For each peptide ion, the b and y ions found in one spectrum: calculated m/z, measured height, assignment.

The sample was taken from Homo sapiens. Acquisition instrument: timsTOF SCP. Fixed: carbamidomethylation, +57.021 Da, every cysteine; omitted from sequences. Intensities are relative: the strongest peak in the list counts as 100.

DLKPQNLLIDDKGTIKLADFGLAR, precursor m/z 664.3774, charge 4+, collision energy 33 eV
[575.827, 100] b10++,[229.118, 96] b2,[582.325, 91] b5,[405.229, 90] b7++,[563.330, 87] y5,[678.357, 74] y6,[696.367, 59] b6,[866.983, 59] y16++,
[631.367, 57] y12++,[862.478, 54] y8,[633.340, 52] b11++,[749.394, 48] y7,[752.928, 48] y14++,[375.201, 47] y7++,[809.452, 46] b7,[552.332, 43] y10++,
[697.388, 40] b12++,[695.414, 39] y13++,[990.573, 38] y9,[810.441, 36] y15++,[416.262, 35] y4,[454.266, 34] b4,[923.525, 30] y17++,[922.536, 23] b8,
[1261.726, 21] y12

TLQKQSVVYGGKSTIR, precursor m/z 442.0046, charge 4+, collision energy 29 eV
[359.714, 100] y7++,[441.246, 92] y8++,[718.421, 90] y7,[476.283, 69] y4,[881.484, 58] y8,[471.293, 53] b4,[604.378, 52] y5,[661.399, 49] y6,
[331.203, 46] y6++,[686.383, 44] b6,[980.552, 22] y9

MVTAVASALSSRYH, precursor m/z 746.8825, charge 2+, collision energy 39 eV
[502.269, 100] b5,[660.339, 93] b7,[833.426, 87] y7,[332.164, 86] b3,[573.307, 70] b6,[475.241, 69] y3,[1262.649, 67] y12,[1090.564, 59] y10,
[562.273, 56] y4,[991.496, 56] y9,[231.116, 44] b2,[403.201, 37] b4,[762.389, 37] y6,[319.140, 36] y2,[649.305, 29] y5,[920.458, 29] y8,
[1161.601, 13] y11,[1337.688, 13] b13

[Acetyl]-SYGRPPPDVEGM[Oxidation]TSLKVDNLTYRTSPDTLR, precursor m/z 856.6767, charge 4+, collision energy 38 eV
[506.248, 100] b9++,[506.236, 69] b4,[797.394, 46] b7,[718.878, 41] y12++,[661.857, 41] y11++,[825.926, 39] y14++,[1140.532, 38] b10,[389.251, 33] y3,
[603.289, 32] b5,[776.392, 31] y13++,[889.973, 31] y15++,[1197.553, 29] b11,[350.135, 28] b3,[554.791, 27] y9++,[601.330, 24] y5,[688.362, 23] y6,
[504.278, 23] y4,[946.515, 21] y16++,[1207.105, 19] y21++,[912.421, 18] b8,[1445.637, 16] b13,[700.341, 13] b6,[990.031, 12] y17++,[1011.489, 12] b9,
[789.410, 5] y7

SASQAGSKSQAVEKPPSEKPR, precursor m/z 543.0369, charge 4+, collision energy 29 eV
[405.727, 100] y7++,[713.394, 100] y6,[469.775, 94] y8++,[357.201, 87] y6++,[374.167, 83] b4,[810.447, 75] y7,[272.172, 74] y2,[619.349, 70] y11++,
[616.299, 67] b13++,[246.108, 65] b3,[400.267, 63] y3,[726.894, 48] y13++,[616.341, 45] y5,[683.378, 43] y12++,[717.353, 42] b8,[898.487, 35] y17++,
[938.542, 24] y8,[583.830, 18] y10++,[445.204, 17] b5

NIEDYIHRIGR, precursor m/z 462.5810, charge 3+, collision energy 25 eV
[579.804, 100] y9++,[457.770, 40] y7++,[319.696, 35] y5++,[345.224, 29] y3,[232.140, 26] y2,[515.283, 23] y8++,[501.326, 13] y4,[638.385, 11] y5,
[376.238, 7] y6++

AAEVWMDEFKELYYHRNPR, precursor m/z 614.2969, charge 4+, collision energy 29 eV
[883.934, 100] y13++,[826.421, 91] y12++,[272.124, 89] b3,[503.254, 79] y7++,[761.899, 68] y11++,[679.375, 66] y5,[1042.494, 66] y15++,[624.318, 63] y9++,
[559.796, 61] y8++,[949.454, 54] y14++,[803.339, 52] b7,[371.193, 39] b4,[688.365, 13] y10++

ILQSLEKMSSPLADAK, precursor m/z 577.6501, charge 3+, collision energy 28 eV
[307.679, 100] y6++,[524.279, 83] y10++,[218.150, 74] y2,[588.800, 71] y11++,[688.858, 66] y13++,[517.298, 64] y5,[645.342, 62] y12++,[943.528, 59] b8,
[752.887, 54] y14++,[333.177, 48] y3,[442.266, 48] b4,[701.383, 47] y7,[404.214, 45] y4,[614.351, 45] y6,[227.175, 43] b2,[809.429, 43] y15++,
[684.393, 24] b6,[1176.593, 24] y11,[812.488, 18] b7,[788.415, 17] y8,[919.455, 9] y9

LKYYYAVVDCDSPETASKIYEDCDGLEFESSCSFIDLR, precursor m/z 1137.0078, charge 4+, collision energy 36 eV
[288.203, 100] y2,[403.230, 65] y3,[997.477, 52] y8,[663.382, 31] y5,[910.445, 23] y7,[750.414, 13] y6

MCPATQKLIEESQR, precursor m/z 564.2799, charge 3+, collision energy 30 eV
[700.381, 100] y12++,[648.295, 96] y5,[761.379, 83] y6,[616.336, 79] y10++,[874.463, 62] y7,[651.854, 49] y11++,[292.078, 48] b2,[390.210, 35] y3,
[780.396, 26] y13++,[501.783, 25] y8++,[1002.558, 25] y8,[303.178, 23] y2,[389.131, 22] b3,[651.315, 18] b11++,[689.275, 18] b6,[409.188, 17] b7++,
[381.193, 15] y6++,[519.252, 14] y4,[561.216, 10] b5,[1130.616, 9] y9,[817.370, 8] b7,[930.454, 8] b8,[565.812, 8] y9++

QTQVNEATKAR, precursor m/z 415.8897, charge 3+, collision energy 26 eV
[273.672, 100] y5++,[475.299, 100] y4,[374.251, 91] y3,[246.156, 81] y2,[395.214, 76] y7++,[546.336, 63] y5,[789.421, 42] y7,[888.490, 38] y8,
[675.378, 27] y6

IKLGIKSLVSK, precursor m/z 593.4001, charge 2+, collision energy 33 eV
[412.292, 100] b4,[234.145, 98] y2,[355.270, 78] b3,[333.213, 67] y3,[533.329, 65] y5,[661.424, 65] y6,[1039.687, 64] b10,[774.508, 53] y7,
[446.297, 50] y4,[653.471, 48] b6,[944.614, 45] y9,[1072.709, 40] y10,[853.587, 38] b8,[952.655, 37] b9,[242.186, 36] b2,[740.503, 36] b7,
[831.530, 31] y8

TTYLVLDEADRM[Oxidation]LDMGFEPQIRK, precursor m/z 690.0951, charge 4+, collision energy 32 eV
[321.208, 100] y5++,[770.452, 39] y6,[544.357, 28] y4,[578.318, 25] b5,[487.775, 24] y8++,[818.919, 22] y13++,[641.409, 12] y5,[416.298, 11] y3,
[806.429, 11] b7,[479.250, 10] b4